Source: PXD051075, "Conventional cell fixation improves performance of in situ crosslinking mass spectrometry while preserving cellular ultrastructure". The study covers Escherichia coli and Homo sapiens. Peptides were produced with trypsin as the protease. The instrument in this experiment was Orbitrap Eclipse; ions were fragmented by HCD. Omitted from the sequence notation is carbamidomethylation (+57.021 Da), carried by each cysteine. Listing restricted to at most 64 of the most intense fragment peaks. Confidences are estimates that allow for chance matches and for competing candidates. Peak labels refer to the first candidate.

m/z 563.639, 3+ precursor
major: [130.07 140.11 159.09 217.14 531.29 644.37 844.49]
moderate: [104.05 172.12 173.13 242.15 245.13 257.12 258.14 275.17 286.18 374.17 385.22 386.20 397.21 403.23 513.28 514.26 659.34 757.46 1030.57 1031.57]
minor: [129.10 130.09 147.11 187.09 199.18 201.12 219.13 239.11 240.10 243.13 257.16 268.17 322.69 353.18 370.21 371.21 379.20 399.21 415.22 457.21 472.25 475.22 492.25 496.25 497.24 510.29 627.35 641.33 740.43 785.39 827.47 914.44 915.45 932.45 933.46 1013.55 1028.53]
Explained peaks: 147.11 (y1) | 275.17 (y2) | 403.23 (y3) | 531.29 (y4) | 644.37 (y5) | 322.69 (y5^2+) | 757.46 (y6) | 844.49 (y7) | 1030.57 (y8) | 245.13 (b2) | 374.17 (b3) | 475.22 (b4) | 659.34 (b5) | 932.45 (b7) | 129.10 (y1-H2O) | 130.09 (y1-NH3) | 257.16 (y2-H2O) | 258.14 (y2-NH3) | 385.22 (y3-H2O) | 386.20 (y3-NH3) | 513.28 (y4-H2O) | 514.26 (y4-NH3) | 627.35 (y5-NH3) | 740.43 (y6-NH3) | 827.47 (y7-NH3) | 457.21 (b4-H2O) | 641.33 (b5-H2O) | 914.44 (b7-H2O) | 217.14 (a2) | 173.13 (int(SL-CO)) | 201.12 (int(SL)) | 242.15 (int(LQ)) | 243.13 (int(LE)) | 257.12 (int(QQ)) | 268.17 (int(TK[+56.0262]-H2O)) | 286.18 (int(TK[+56.0262])) | 370.21 (int(LQQ)) | 371.21 (int(K[+56.0262]W)) | 397.21 (int(ETK[+56.0262]-H2O)) | 415.22 (int(ETK[+56.0262])) | 472.25 (int(TK[+56.0262]W)) | 104.05 (imm. M) | 159.09 (imm. W)
Call: MLETK[+56.0262]WSLLQQQK
Estimated probability: 0.90
Modified residues: propionylation on K5
Theoretical neutral mass: 1687.8967 Da
Backbone bonds with an ion: 11 of 12
Protein match: Keratin, type II cytoskeletal 8 (KRT8, P05787)
Location: 118-130
Taxon: Homo sapiens
Order taken from the database: M1-L2